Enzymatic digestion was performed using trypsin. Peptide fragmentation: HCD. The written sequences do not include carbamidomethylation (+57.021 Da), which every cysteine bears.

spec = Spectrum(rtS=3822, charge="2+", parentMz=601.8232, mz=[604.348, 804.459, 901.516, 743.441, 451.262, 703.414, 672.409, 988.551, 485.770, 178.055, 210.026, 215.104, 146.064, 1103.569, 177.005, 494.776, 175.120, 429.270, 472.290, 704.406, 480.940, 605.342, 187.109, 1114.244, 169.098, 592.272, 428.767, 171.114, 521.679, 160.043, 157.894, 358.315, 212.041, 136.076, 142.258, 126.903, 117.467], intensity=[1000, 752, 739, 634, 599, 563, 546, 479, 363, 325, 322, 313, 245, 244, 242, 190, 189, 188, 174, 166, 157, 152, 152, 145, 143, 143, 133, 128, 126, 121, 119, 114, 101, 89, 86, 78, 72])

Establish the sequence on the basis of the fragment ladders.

Converting the precursor at m/z 601.8232 (2+) to neutral mass gives 1201.632 Da.

y series read C-terminus first; origin at water plus a proton (19.018):
y1 175.120: +156.102 = R
y 604.348: +429.228 = residues not identified by this step
y 703.414: +99.066 = V
y 804.459: +101.045 = T
y 901.516: +97.057 = P
y 988.551: +87.035 = S
y 1103.569: +115.018 = D
Step from the last y ion to MH+: 99.07 = V

Result: VDSPTV[429.228 Da]R, incomplete where a mass is shown.

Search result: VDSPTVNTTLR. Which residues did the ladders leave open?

The gap of 429.228 is NTTL, calculated 429.222.
Total: 1201.630 Da calculated, 1201.632 Da from the precursor.

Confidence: 0.99
Peak annotations:
  604.348 y5
  804.459 y7
  901.516 y8
  451.262 y8++
  703.414 y6
  988.551 y9
  485.770 y9-H2O++
  215.104 b2
  1103.569 y10
  494.776 y9++
  175.120 y1
  472.290 y4-H2O
  187.109 a2